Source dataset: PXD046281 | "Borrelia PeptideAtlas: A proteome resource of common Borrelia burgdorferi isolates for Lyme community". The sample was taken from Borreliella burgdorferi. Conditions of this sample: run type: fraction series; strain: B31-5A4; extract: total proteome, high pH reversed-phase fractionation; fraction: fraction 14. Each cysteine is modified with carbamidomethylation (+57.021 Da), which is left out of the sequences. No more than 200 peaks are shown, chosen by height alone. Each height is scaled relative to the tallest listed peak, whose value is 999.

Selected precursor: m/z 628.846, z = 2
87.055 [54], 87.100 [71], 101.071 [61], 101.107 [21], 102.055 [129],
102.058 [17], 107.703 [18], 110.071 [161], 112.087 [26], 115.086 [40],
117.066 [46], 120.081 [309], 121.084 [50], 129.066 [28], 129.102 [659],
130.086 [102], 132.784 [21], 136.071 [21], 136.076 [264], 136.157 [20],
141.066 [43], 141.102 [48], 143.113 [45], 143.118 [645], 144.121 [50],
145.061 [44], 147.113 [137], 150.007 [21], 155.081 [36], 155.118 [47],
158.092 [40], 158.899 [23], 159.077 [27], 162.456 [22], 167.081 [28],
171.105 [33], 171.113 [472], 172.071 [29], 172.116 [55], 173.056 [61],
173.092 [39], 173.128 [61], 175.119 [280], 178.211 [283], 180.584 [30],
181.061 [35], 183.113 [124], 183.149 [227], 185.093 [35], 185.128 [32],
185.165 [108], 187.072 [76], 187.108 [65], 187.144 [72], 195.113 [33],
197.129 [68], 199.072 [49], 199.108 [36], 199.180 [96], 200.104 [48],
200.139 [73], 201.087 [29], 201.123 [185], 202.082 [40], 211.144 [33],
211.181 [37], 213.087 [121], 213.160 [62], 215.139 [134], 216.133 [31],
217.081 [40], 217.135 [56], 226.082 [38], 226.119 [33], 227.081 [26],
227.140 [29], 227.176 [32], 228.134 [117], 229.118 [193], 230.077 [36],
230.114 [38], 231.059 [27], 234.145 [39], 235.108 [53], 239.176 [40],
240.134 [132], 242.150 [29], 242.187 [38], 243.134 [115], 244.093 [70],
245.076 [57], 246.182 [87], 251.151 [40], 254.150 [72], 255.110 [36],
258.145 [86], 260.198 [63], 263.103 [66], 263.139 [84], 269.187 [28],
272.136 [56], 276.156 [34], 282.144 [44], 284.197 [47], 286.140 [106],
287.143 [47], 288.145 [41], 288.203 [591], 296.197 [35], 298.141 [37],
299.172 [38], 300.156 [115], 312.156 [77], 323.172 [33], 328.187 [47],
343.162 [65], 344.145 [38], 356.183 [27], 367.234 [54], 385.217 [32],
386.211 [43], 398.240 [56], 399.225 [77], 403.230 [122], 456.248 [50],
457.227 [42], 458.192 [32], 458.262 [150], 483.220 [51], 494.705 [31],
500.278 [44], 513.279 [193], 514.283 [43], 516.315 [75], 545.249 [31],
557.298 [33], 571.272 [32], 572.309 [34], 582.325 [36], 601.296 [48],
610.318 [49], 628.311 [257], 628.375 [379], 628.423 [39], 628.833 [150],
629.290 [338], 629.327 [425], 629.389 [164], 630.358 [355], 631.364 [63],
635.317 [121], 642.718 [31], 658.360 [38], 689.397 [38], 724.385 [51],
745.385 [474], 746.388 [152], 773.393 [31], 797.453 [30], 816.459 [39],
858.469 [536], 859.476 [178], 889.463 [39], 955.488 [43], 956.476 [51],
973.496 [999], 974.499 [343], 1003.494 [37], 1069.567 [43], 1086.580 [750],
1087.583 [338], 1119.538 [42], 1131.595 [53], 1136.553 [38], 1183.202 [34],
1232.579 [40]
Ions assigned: y1+ +R (175.119) | y2+ +L (288.203) | y3+ +D (403.230) | y4+ +I (516.315) | y6+ +N[+0.9840]N (745.385) | y7+ +L (858.469) | y8+ +D (973.496) | y9+ +L (1086.580) | b2+ +AV (171.113) | b3+ +L (284.197) | b4+ +D (399.225) | y1-NH3+ (158.092) | y3-H2O+ (385.217) | y8-H2O+ (955.488) | y8-NH3+ (956.476) | a2+ (143.118) | internal VL-CO (185.165) | internal NI-CO (200.139) | internal LD-CO (201.123) | internal N[+0.9840]N-CO (202.082) | internal VL (213.160) | internal NI (228.134) | internal LD (229.118) | internal N[+0.9840]N (230.077) | internal VLD (328.187) | internal LN[+0.9840]N (343.162) | internal DLN[+0.9840] (344.145) | internal LN[+0.9840]NI (456.248) | internal LDLN[+0.9840] (457.227) | internal DLN[+0.9840]N (458.192) | immonium N (87.055) | immonium R-NH3 (112.087) | a2+ M+1 (144.121) | b2+ M+1 (172.116) | y6+ M+1 (746.388) | y7+ M+1 (859.476) | y8+ M+1 (974.499) | y9+ M+1 (1087.583)
Possible peptides: {"AVLDLN[+0.9840]NIDLR": 0.55, "AVLDLNN[+0.9840]IDLR": 0.45}
The site of the modification is ambiguous.
Precursor neutral mass: 1255.677 Da